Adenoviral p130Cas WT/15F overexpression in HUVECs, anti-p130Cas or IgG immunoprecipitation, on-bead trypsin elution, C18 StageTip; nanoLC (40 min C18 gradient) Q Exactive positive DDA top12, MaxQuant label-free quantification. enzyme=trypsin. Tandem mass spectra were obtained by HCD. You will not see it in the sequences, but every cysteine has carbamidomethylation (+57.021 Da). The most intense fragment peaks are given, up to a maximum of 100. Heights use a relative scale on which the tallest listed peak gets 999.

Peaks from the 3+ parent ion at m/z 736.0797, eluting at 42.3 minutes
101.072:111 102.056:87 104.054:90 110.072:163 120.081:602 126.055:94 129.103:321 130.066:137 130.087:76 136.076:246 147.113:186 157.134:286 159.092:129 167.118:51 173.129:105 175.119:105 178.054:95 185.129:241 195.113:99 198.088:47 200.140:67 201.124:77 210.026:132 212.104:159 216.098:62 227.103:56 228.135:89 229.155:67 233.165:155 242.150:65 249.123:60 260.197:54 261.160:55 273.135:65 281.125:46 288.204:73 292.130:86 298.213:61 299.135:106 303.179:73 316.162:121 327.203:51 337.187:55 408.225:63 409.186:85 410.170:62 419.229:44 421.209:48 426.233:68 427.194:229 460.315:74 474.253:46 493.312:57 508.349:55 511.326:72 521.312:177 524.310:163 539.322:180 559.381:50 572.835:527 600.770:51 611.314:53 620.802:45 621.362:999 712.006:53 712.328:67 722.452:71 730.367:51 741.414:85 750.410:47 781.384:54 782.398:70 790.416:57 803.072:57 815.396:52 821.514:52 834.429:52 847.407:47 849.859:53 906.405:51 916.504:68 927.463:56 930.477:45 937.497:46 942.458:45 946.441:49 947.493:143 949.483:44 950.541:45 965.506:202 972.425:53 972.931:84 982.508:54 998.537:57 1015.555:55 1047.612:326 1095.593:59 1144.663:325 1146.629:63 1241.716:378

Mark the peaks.
m/z 147.113: y1+
m/z 260.197: y2+
m/z 460.315: y4+
m/z 559.381: y5+
m/z 722.452: y6+
m/z 821.514: y7+
m/z 1047.612: y9+
m/z 524.310: y9++
m/z 1144.663: y10+
m/z 572.835: y10++
m/z 1241.716: y11+
m/z 621.362: y11++
m/z 185.129: b2+
m/z 242.150: b3+
m/z 426.233: b5+
m/z 539.322: b6+
m/z 750.410: b8+
m/z 965.506: b10+
m/z 129.103: y1-H2O+
m/z 130.087: y1-NH3+
m/z 167.118: b2-H2O+
m/z 408.225: b5-H2O+
m/z 521.312: b6-H2O+
m/z 947.493: b10-H2O+
m/z 157.134: a2+
m/z 511.326: a6+
m/z 173.129: internal-SL-CO
m/z 195.113: internal-PP
m/z 198.088: internal-SQ-H2O
m/z 201.124: internal-SL
m/z 212.104: internal-PN
m/z 216.098: internal-SQ
m/z 227.103: internal-PE
m/z 281.125: internal-PNS-H2O
m/z 299.135: internal-PNS
m/z 421.209: internal-PPPE
m/z 427.194: internal-PNSQ
m/z 101.072: imm(Q)
m/z 102.056: imm(E)
m/z 136.076: imm(Y)

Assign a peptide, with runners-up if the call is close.
ALGPSLPNSQPPPEVYVSLIK
P(correct): 0.99
Competing matches: n/a

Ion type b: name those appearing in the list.
b2, b3, b5, b6, b8 and b10.

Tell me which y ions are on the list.
y1, y2, y4, y5, y6, y7, y9, y10 and y11.